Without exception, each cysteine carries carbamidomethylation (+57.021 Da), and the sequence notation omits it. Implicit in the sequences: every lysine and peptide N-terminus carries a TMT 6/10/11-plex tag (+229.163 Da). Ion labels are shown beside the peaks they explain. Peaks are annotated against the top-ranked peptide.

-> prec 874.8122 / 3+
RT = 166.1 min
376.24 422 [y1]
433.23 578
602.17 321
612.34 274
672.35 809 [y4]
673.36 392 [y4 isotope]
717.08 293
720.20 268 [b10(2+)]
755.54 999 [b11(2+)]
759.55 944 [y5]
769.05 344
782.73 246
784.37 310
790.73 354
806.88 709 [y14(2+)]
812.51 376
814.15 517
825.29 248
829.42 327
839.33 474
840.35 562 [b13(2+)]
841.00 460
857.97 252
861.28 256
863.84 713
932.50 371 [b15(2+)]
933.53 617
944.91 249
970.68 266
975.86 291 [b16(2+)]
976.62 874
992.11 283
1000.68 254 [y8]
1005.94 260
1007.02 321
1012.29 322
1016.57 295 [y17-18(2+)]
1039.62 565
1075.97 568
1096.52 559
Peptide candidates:
1. DVEYFQNALEALGAISPQAK - very likely, 90%
Calculated monoisotopic mass: 2621.4107 Da; Share of listed intensity explained: 36%; Backbone bonds with an ion: 8 of 19; Species: Paratrimastix pyriformis; Order not fixed by the main ion series: D1-Q6, N7-E10, A14-I15, P17-A19

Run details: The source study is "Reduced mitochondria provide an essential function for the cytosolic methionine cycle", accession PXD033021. Derived from Paratrimastix pyriformis. Sample conditions: material: cells; tmt channels: differential centrifugation subcellular fractions (LOPIT). The digest was prepared with trypsin. Spectra were acquired by CID fragmentation; the instrument was Orbitrap Fusion. Fragment masses are of low resolution, good to about 0.5 m/z.